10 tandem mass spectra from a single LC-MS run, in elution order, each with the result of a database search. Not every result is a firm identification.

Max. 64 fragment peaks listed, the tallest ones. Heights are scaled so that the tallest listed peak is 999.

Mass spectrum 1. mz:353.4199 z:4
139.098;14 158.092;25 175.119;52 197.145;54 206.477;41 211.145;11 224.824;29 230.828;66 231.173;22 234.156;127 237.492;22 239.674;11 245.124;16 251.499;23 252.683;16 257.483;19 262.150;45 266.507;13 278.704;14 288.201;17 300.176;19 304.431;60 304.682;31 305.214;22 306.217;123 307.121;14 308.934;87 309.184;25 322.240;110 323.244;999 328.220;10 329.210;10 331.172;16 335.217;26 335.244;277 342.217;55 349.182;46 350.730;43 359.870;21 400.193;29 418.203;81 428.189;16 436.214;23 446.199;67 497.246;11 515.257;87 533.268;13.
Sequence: [TMTpro]-RRT[Phospho]PS[Phospho]SSR
Match confidence: probable
Lower-ranked matches: [TMTpro]-RRT[Phospho]PSS[Phospho]SR (outside chance)
Localization is not certain.
Mods: a TMTpro tag on the N-terminus, phosphorylation on T3 and phosphorylation on S5
Backbone bonds with an ion: 5 of 7
Protein: Serine/arginine-rich splicing factor 11 (SRSF11, Q05519)
Fragment assignments (top candidate):
139.098;14(unassigned) 158.092;25(y1-NH3) 175.119;52(y1) 197.145;54(unassigned) 206.477;41(b2^3) 211.145;11(unassigned) 224.824;29(unassigned) 230.828;66(unassigned) 231.173;22(unassigned) 234.156;127(unassigned) 237.492;22(unassigned) 239.674;11(unassigned) 245.124;16(y2-NH3) 251.499;23(unassigned) 252.683;16(unassigned) 257.483;19(unassigned) 262.150;45(y2) 266.507;13(unassigned) 278.704;14(unassigned) 288.201;17(unassigned) 300.176;19(unassigned) 304.431;60(unassigned) 304.682;31(unassigned) 305.214;22(intact tag) 306.217;123(unassigned) 307.121;14(y5^2) 308.934;87(unassigned) 309.184;25(unassigned) 322.240;110(unassigned) 323.244;999(unassigned) 328.220;10(unassigned) 329.210;10(unassigned) 331.172;16(y3-H2O) 335.217;26(unassigned) 335.244;277(unassigned) 342.217;55(unassigned) 349.182;46(y3) 350.730;43(b3-H3PO4^2) 359.870;21(unassigned) 400.193;29(unassigned) 418.203;81(y4-H3PO4) 428.189;16(unassigned) 436.214;23(unassigned) 446.199;67(unassigned) 497.246;11(unassigned) 515.257;87(y5-H3PO4) 533.268;13(unassigned).

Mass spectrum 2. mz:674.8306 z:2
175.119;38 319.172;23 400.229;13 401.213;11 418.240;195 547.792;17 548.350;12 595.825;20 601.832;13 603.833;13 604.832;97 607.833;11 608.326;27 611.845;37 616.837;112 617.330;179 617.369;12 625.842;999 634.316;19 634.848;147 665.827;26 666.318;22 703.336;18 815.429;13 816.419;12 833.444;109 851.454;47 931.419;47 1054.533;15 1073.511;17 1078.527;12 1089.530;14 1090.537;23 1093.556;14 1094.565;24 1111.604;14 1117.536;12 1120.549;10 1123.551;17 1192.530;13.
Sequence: [TMTpro]-SRS[Phospho]TDVGSR
Match confidence: probable
Mods: a TMTpro tag on the N-terminus and phosphorylation on S3
Backbone bonds with an ion: 5 of 8
Protein: Centrosomal protein of 170 kDa (CEP170, Q5SW79)
Fragment assignments:
175.119;38(y1) 319.172;23(y3) 400.229;13(y4-H2O) 401.213;11(y4-NH3) 418.240;195(y4) 547.792;17(unassigned) 548.350;12(b2) 595.825;20(unassigned) 601.832;13(unassigned) 603.833;13(unassigned) 604.832;97(unassigned) 607.833;11(unassigned) 608.326;27(unassigned) 611.845;37(unassigned) 616.837;112(unassigned) 617.330;179(unassigned) 617.369;12(b3-H3PO4) 625.842;999(precursor-H3PO4^2) 634.316;19(y6) 634.848;147(unassigned) 665.827;26(precursor-H2O^2) 666.318;22(precursor-NH3^2) 703.336;18(y7-H3PO4) 815.429;13(unassigned) 816.419;12(unassigned) 833.444;109(b5-H3PO4) 851.454;47(unassigned) 931.419;47(b5) 1054.533;15(unassigned) 1073.511;17(unassigned) 1078.527;12(unassigned) 1089.530;14(unassigned) 1090.537;23(unassigned) 1093.556;14(unassigned) 1094.565;24(unassigned) 1111.604;14(unassigned) 1117.536;12(unassigned) 1120.549;10(unassigned) 1123.551;17(unassigned) 1192.530;13(unassigned).

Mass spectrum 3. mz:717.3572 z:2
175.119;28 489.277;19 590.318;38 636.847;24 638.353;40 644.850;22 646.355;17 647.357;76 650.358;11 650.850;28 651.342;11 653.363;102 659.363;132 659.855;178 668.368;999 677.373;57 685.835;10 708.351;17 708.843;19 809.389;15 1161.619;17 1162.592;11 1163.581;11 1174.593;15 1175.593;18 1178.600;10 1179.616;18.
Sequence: [TMTpro]-T[Phospho]SSRESLNR
Match confidence: outside chance
Lower-ranked matches: [TMTpro]-TS[Phospho]SRESLNR (outside chance); [TMTpro]-TSS[Phospho]RESLNR (outside chance)
Localization is not certain.
Protein: Golgin subfamily A member 4 (GOLGA4, Q13439)
Fragment assignments (top candidate):
175.119;28(y1) 489.277;19(y4) 590.318;38(unassigned) 636.847;24(unassigned) 638.353;40(unassigned) 644.850;22(unassigned) 646.355;17(unassigned) 647.357;76(unassigned) 650.358;11(unassigned) 650.850;28(unassigned) 651.342;11(unassigned) 653.363;102(unassigned) 659.363;132(unassigned) 659.855;178(unassigned) 668.368;999(precursor-H3PO4^2) 677.373;57(unassigned) 685.835;10(unassigned) 708.351;17(precursor-H2O^2) 708.843;19(precursor-NH3^2) 809.389;15(unassigned) 1161.619;17(b8-H3PO4) 1162.592;11(unassigned) 1163.581;11(unassigned) 1174.593;15(unassigned) 1175.593;18(unassigned) 1178.600;10(unassigned) 1179.616;18(unassigned).

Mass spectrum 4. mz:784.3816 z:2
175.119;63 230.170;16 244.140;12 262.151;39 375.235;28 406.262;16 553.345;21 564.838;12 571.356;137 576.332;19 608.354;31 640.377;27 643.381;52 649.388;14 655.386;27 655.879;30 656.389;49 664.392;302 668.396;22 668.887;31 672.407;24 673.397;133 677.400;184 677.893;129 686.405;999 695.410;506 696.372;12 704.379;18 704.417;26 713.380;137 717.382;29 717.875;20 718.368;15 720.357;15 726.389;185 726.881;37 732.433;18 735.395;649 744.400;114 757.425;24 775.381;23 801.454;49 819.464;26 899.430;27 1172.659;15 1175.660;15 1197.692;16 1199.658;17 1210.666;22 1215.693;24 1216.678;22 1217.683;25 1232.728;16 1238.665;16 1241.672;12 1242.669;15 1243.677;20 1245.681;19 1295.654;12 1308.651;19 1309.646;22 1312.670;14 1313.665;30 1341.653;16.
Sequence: [TMTpro]-TTS[Phospho]RS[Phospho]PVLSR
Match confidence: uncertain
Lower-ranked matches: [TMTpro]-TT[Phospho]SRS[Phospho]PVLSR (uncertain)
Localization is not certain.
Protein: Mitogen-activated protein kinase kinase kinase kinase 4 (MAP4K4, O95819)
Fragment assignments (top candidate):
175.119;63(y1) 230.170;16(unassigned) 244.140;12(y2-H2O) 262.151;39(y2) 375.235;28(y3) 406.262;16(b1) 553.345;21(y5-H2O) 564.838;12(unassigned) 571.356;137(y5) 576.332;19(b3-H3PO4) 608.354;31(unassigned) 640.377;27(y6-H3PO4) 643.381;52(unassigned) 649.388;14(unassigned) 655.386;27(unassigned) 655.879;30(unassigned) 656.389;49(unassigned) 664.392;302(unassigned) 668.396;22(unassigned) 668.887;31(unassigned) 672.407;24(unassigned) 673.397;133(unassigned) 677.400;184(unassigned) 677.893;129(unassigned) 686.405;999(unassigned) 695.410;506(unassigned) 696.372;12(unassigned) 704.379;18(unassigned) 704.417;26(unassigned) 713.380;137(unassigned) 717.382;29(unassigned) 717.875;20(unassigned) 718.368;15(unassigned) 720.357;15(unassigned) 726.389;185(unassigned) 726.881;37(unassigned) 732.433;18(b4-H3PO4) 735.395;649(precursor-H3PO4^2) 744.400;114(unassigned) 757.425;24(unassigned) 775.381;23(precursor-H2O^2) 801.454;49(unassigned) 819.464;26(unassigned) 899.430;27(b5-H3PO4) 1172.659;15(unassigned) 1175.660;15(unassigned) 1197.692;16(unassigned) 1199.658;17(unassigned) 1210.666;22(unassigned) 1215.693;24(unassigned) 1216.678;22(unassigned) 1217.683;25(unassigned) 1232.728;16(unassigned) 1238.665;16(unassigned) 1241.672;12(unassigned) 1242.669;15(unassigned) 1243.677;20(unassigned) 1245.681;19(unassigned) 1295.654;12(unassigned) 1308.651;19(unassigned) 1309.646;22(unassigned) 1312.670;14(unassigned) 1313.665;30(unassigned) 1341.653;16(unassigned).

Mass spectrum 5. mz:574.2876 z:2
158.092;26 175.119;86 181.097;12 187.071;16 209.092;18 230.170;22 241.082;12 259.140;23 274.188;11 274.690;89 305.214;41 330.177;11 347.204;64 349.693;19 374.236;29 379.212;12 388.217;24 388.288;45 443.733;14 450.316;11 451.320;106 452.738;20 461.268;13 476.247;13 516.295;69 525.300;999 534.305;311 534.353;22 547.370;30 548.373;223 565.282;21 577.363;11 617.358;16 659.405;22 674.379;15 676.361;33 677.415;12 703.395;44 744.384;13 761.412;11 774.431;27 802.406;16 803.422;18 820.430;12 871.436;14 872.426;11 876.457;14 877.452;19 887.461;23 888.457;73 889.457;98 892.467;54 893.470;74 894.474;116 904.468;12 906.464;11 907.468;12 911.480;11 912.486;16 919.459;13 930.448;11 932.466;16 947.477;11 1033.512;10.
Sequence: [TMTpro]-S[Phospho]SLEATR
Match confidence: probable
Mods: a TMTpro tag on the N-terminus and phosphorylation on S1
Backbone bonds with an ion: 4 of 6
Protein: Microtubule-actin cross-linking factor 1, isoforms 1/2/3/4/5 (MACF1, Q9UPN3)
Fragment assignments:
158.092;26(y1-NH3) 175.119;86(y1) 181.097;12(unassigned) 187.071;16(unassigned) 209.092;18(unassigned) 230.170;22(unassigned) 241.082;12(unassigned) 259.140;23(y2-NH3) 274.188;11(unassigned) 274.690;89(unassigned) 305.214;41(intact tag) 330.177;11(y3-NH3) 347.204;64(y3) 349.693;19(unassigned) 374.236;29(unassigned) 379.212;12(unassigned) 388.217;24(unassigned) 388.288;45(unassigned) 443.733;14(unassigned) 450.316;11(unassigned) 451.320;106(unassigned) 452.738;20(unassigned) 461.268;13(b2-H3PO4) 476.247;13(y4) 516.295;69(unassigned) 525.300;999(precursor-H3PO4^2) 534.305;311(unassigned) 534.353;22(unassigned) 547.370;30(unassigned) 548.373;223(unassigned) 565.282;21(precursor-H2O^2) 577.363;11(unassigned) 617.358;16(unassigned) 659.405;22(unassigned) 674.379;15(unassigned) 676.361;33(y6) 677.415;12(unassigned) 703.395;44(b4-H3PO4) 744.384;13(unassigned) 761.412;11(unassigned) 774.431;27(b5-H3PO4) 802.406;16(unassigned) 803.422;18(unassigned) 820.430;12(unassigned) 871.436;14(unassigned) 872.426;11(unassigned) 876.457;14(unassigned) 877.452;19(unassigned) 887.461;23(unassigned) 888.457;73(unassigned) 889.457;98(unassigned) 892.467;54(unassigned) 893.470;74(unassigned) 894.474;116(unassigned) 904.468;12(unassigned) 906.464;11(unassigned) 907.468;12(unassigned) 911.480;11(unassigned) 912.486;16(unassigned) 919.459;13(unassigned) 930.448;11(unassigned) 932.466;16(unassigned) 947.477;11(unassigned) 1033.512;10(unassigned).

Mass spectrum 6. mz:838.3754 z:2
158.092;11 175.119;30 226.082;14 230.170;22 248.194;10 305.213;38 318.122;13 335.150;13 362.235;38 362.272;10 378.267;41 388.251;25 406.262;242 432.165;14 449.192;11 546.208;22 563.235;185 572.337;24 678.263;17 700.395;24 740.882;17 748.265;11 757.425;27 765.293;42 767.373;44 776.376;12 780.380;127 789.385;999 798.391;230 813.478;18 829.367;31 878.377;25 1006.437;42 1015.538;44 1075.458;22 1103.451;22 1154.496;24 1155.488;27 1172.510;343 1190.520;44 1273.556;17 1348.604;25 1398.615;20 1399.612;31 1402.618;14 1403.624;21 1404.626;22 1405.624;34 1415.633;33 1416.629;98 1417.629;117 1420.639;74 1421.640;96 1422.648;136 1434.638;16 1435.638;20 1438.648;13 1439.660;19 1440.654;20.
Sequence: [TMTpro]-TPS[Phospho]QLSDNNC[Carbamidomethyl]R
Match confidence: probable
Lower-ranked matches: [TMTpro]-T[Phospho]PSQLSDNNC[Carbamidomethyl]R (outside chance)
Localization is not certain.
Mods: a TMTpro tag on the N-terminus, phosphorylation on S3 and carbamidomethylation on C10
Backbone bonds with an ion: 9 of 10
Protein: Vacuolar protein sorting-associated protein 26B (VPS26B, Q4G0F5)
Fragment assignments (top candidate):
158.092;11(y1-NH3) 175.119;30(y1) 226.082;14(unassigned) 230.170;22(unassigned) 248.194;10(unassigned) 305.213;38(intact tag) 318.122;13(y2-NH3) 335.150;13(y2) 362.235;38(unassigned) 362.272;10(unassigned) 378.267;41(a1) 388.251;25(unassigned) 406.262;242(b1) 432.165;14(y3-NH3) 449.192;11(y3) 546.208;22(y4-NH3) 563.235;185(y4) 572.337;24(b3-H3PO4) 678.263;17(y5) 700.395;24(b4-H3PO4) 740.882;17(unassigned) 748.265;11(y6-NH3) 757.425;27(unassigned) 765.293;42(y6) 767.373;44(unassigned) 776.376;12(unassigned) 780.380;127(unassigned) 789.385;999(precursor-H3PO4^2) 798.391;230(unassigned) 813.478;18(b5-H3PO4) 829.367;31(precursor-H2O^2) 878.377;25(y7) 1006.437;42(y8) 1015.538;44(b7-H3PO4) 1075.458;22(y9-H3PO4) 1103.451;22(unassigned) 1154.496;24(unassigned) 1155.488;27(unassigned) 1172.510;343(y10-H3PO4) 1190.520;44(unassigned) 1273.556;17(unassigned) 1348.604;25(unassigned) 1398.615;20(unassigned) 1399.612;31(unassigned) 1402.618;14(unassigned) 1403.624;21(unassigned) 1404.626;22(unassigned) 1405.624;34(unassigned) 1415.633;33(unassigned) 1416.629;98(unassigned) 1417.629;117(unassigned) 1420.639;74(unassigned) 1421.640;96(unassigned) 1422.648;136(unassigned) 1434.638;16(unassigned) 1435.638;20(unassigned) 1438.648;13(unassigned) 1439.660;19(unassigned) 1440.654;20(unassigned).

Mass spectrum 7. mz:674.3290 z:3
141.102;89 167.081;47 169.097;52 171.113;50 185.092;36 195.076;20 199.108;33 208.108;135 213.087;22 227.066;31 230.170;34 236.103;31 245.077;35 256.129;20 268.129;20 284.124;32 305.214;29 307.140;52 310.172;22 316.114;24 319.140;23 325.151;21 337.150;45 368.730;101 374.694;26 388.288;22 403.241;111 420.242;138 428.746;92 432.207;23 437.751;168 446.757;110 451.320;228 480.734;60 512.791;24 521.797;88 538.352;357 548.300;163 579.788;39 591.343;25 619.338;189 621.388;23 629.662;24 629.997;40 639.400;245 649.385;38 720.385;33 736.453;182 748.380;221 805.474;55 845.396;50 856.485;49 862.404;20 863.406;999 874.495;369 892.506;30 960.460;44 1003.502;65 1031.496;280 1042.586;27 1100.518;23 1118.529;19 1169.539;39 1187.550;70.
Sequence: [TMTpro]-DQAEDPASS[Phospho]PTSK[TMTpro]
Match confidence: secure
Mods: a TMTpro tag on the N-terminus, phosphorylation on S9 and a TMTpro tag on K13
Backbone bonds with an ion: 12 of 12
Protein: Transmembrane protein 132E (TMEM132E, Q6IEE7)
Fragment assignments:
141.102;89(PA-CO internal) 167.081;47(unassigned) 169.097;52(PA internal) 171.113;50(PT-CO internal) 185.092;36(DP-CO internal) 195.076;20(unassigned) 199.108;33(PT internal) 208.108;135(unassigned) 213.087;22(DP internal) 227.066;31(ED-H2O internal) 230.170;34(unassigned) 236.103;31(unassigned) 245.077;35(ED internal) 256.129;20(PAS internal) 268.129;20(unassigned) 284.124;32(DPA internal) 305.214;29(intact tag) 307.140;52(unassigned) 310.172;22(unassigned) 316.114;24(AED internal) 319.140;23(unassigned) 325.151;21(unassigned) 337.150;45(unassigned) 368.730;101(y4^2) 374.694;26(unassigned) 388.288;22(unassigned) 403.241;111(y5-H3PO4^2) 420.242;138(b1) 428.746;92(unassigned) 432.207;23(unassigned) 437.751;168(unassigned) 446.757;110(y6-H3PO4^2) 451.320;228(y1) 480.734;60(unassigned) 512.791;24(unassigned) 521.797;88(unassigned) 538.352;357(y2) 548.300;163(b2) 579.788;39(y8^2) 591.343;25(a3) 619.338;189(b3) 621.388;23(y3-H2O) 629.662;24(unassigned) 629.997;40(unassigned) 639.400;245(y3) 649.385;38(unassigned) 720.385;33(a4) 736.453;182(y4) 748.380;221(b4) 805.474;55(y5-H3PO4) 845.396;50(b5-H2O) 856.485;49(unassigned) 862.404;20(unassigned) 863.406;999(b5) 874.495;369(unassigned) 892.506;30(y6-H3PO4) 960.460;44(b6) 1003.502;65(a7) 1031.496;280(b7) 1042.586;27(unassigned) 1100.518;23(b8-H2O) 1118.529;19(b8) 1169.539;39(unassigned) 1187.550;70(b9-H3PO4).

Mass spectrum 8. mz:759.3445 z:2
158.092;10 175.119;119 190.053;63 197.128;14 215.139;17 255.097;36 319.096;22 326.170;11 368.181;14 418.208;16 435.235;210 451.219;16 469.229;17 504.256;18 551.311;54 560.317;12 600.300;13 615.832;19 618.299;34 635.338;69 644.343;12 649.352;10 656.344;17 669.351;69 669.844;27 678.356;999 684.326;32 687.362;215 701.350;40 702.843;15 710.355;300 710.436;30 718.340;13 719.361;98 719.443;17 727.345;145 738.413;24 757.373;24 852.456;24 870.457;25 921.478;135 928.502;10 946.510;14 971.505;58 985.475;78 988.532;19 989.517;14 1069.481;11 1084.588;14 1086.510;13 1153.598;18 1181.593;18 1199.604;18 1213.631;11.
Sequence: [Acetyl]-M[Oxidation]EITIRNS[Phospho]PYR
Match confidence: probable
Mods: acetylation on the N-terminus, oxidation on M1 and phosphorylation on S8
Backbone bonds with an ion: 5 of 10
Fragment assignments:
158.092;10(y1-NH3) 175.119;119(y1) 190.053;63(b1) 197.128;14(unassigned) 215.139;17(unassigned) 255.097;36(b2-CH4SO) 319.096;22(b2) 326.170;11(unassigned) 368.181;14(b3-CH4SO) 418.208;16(y3-NH3) 435.235;210(y3) 451.219;16(unassigned) 469.229;17(b4-CH4SO) 504.256;18(y4-H3PO4) 551.311;54(y9-H3PO4^2) 560.317;12(unassigned) 600.300;13(y9^2) 615.832;19(y10-H3PO4^2) 618.299;34(y5-H3PO4) 635.338;69(unassigned) 644.343;12(unassigned) 649.352;10(unassigned) 656.344;17(unassigned) 669.351;69(unassigned) 669.844;27(unassigned) 678.356;999(unassigned) 684.326;32(unassigned) 687.362;215(unassigned) 701.350;40(unassigned) 702.843;15(unassigned) 710.355;300(precursor-H3PO4^2) 710.436;30(unassigned) 718.340;13(unassigned) 719.361;98(unassigned) 719.443;17(unassigned) 727.345;145(precursor-CH4SO^2) 738.413;24(b6-CH4SO) 757.373;24(unassigned) 852.456;24(b7-CH4SO) 870.457;25(unassigned) 921.478;135(unassigned) 928.502;10(unassigned) 946.510;14(unassigned) 971.505;58(unassigned) 985.475;78(unassigned) 988.532;19(y8-H3PO4) 989.517;14(unassigned) 1069.481;11(y8-NH3) 1084.588;14(unassigned) 1086.510;13(y8) 1153.598;18(unassigned) 1181.593;18(y9-H2O) 1199.604;18(y9) 1213.631;11(unassigned).

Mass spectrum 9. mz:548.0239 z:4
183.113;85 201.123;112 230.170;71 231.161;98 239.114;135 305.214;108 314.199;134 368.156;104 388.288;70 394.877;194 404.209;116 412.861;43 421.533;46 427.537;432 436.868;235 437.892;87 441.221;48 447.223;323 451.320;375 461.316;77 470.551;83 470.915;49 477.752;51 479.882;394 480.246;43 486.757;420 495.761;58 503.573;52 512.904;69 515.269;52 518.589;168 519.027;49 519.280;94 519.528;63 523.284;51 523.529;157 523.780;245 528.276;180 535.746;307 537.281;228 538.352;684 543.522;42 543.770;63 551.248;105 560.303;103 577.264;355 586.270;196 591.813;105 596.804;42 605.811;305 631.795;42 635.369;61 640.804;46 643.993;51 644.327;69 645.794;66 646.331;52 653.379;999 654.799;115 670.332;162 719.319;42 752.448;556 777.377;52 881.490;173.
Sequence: [TMTpro]-RPS[Phospho]TEDTHEVDSK[TMTpro]
Match confidence: probable
Mods: a TMTpro tag on the N-terminus, phosphorylation on S3 and a TMTpro tag on K13
Backbone bonds with an ion: 8 of 12
Protein: Transient receptor potential cation channel subfamily M member 7 (TRPM7, Q96QT4)
Fragment assignments:
183.113;85(unassigned) 201.123;112(unassigned) 230.170;71(unassigned) 231.161;98(b1^2) 239.114;135(TH internal) 305.214;108(intact tag) 314.199;134(b3-H3PO4^2) 368.156;104(THE internal) 388.288;70(unassigned) 394.877;194(unassigned) 404.209;116(unassigned) 412.861;43(unassigned) 421.533;46(unassigned) 427.537;432(unassigned) 436.868;235(b8^3) 437.892;87(unassigned) 441.221;48(unassigned) 447.223;323(unassigned) 451.320;375(y1) 461.316;77(b1) 470.551;83(unassigned) 470.915;49(unassigned) 477.752;51(unassigned) 479.882;394(b9^3) 480.246;43(unassigned) 486.757;420(b6-H3PO4^2) 495.761;58(unassigned) 503.573;52(unassigned) 512.904;69(b10^3) 515.269;52(unassigned) 518.589;168(unassigned) 519.027;49(unassigned) 519.280;94(unassigned) 519.528;63(unassigned) 523.284;51(unassigned) 523.529;157(precursor-H3PO4^4) 523.780;245(precursor-H3PO4^4 iso1) 528.276;180(unassigned) 535.746;307(b6^2) 537.281;228(b7-H3PO4^2) 538.352;684(y2) 543.522;42(precursor-H2O^4) 543.770;63(precursor-NH3^4) 551.248;105(b11^3) 560.303;103(y7^2) 577.264;355(b7-H2O^2) 586.270;196(b7^2) 591.813;105(unassigned) 596.804;42(unassigned) 605.811;305(b8-H3PO4^2) 631.795;42(unassigned) 635.369;61(y3-H2O) 640.804;46(unassigned) 643.993;51(unassigned) 644.327;69(unassigned) 645.794;66(b8-H2O^2) 646.331;52(unassigned) 653.379;999(y3) 654.799;115(b8^2) 670.332;162(b9-H3PO4^2) 719.319;42(b9^2) 752.448;556(y4) 777.377;52(b11-H3PO4^2) 881.490;173(y5).

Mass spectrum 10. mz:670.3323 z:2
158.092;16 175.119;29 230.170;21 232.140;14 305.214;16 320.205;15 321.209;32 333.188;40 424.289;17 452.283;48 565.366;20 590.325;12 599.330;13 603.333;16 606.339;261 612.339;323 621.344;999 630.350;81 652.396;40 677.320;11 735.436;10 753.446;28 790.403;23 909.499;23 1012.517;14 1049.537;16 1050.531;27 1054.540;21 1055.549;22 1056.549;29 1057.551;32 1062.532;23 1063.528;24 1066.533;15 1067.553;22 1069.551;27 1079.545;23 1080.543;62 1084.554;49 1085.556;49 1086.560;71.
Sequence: [TMTpro]-FLSTSS[Phospho]TGR
Match confidence: uncertain
Lower-ranked matches: [TMTpro]-FLSTS[Phospho]STGR (uncertain)
Localization is not certain.
Protein: Voltage-dependent calcium channel beta subunit-associated regulatory protein (CBARP, Q8N350)
Fragment assignments (top candidate):
158.092;16(y1-NH3) 175.119;29(y1) 230.170;21(unassigned) 232.140;14(y2) 305.214;16(intact tag) 320.205;15(unassigned) 321.209;32(unassigned) 333.188;40(y3) 424.289;17(a1) 452.283;48(b1) 565.366;20(b2) 590.325;12(unassigned) 599.330;13(unassigned) 603.333;16(unassigned) 606.339;261(unassigned) 612.339;323(unassigned) 621.344;999(precursor-H3PO4^2) 630.350;81(unassigned) 652.396;40(b3) 677.320;11(y7-H3PO4) 735.436;10(b4-H2O) 753.446;28(b4) 790.403;23(y8-H3PO4) 909.499;23(b6-H3PO4) 1012.517;14(unassigned) 1049.537;16(unassigned) 1050.531;27(unassigned) 1054.540;21(unassigned) 1055.549;22(unassigned) 1056.549;29(unassigned) 1057.551;32(unassigned) 1062.532;23(unassigned) 1063.528;24(unassigned) 1066.533;15(unassigned) 1067.553;22(unassigned) 1069.551;27(unassigned) 1079.545;23(unassigned) 1080.543;62(unassigned) 1084.554;49(unassigned) 1085.556;49(unassigned) 1086.560;71(unassigned).

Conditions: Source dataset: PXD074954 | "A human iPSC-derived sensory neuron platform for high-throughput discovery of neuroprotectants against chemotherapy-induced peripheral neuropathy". The sample is from Homo sapiens. Sample conditions: run type: fraction series; extract: Fe-NTA phosphopeptide enrichment; fraction: 19. Proteins were proteolysed with trypsin. The mass spectrometer used was Orbitrap Ascend, with HCD as the fragmentation method.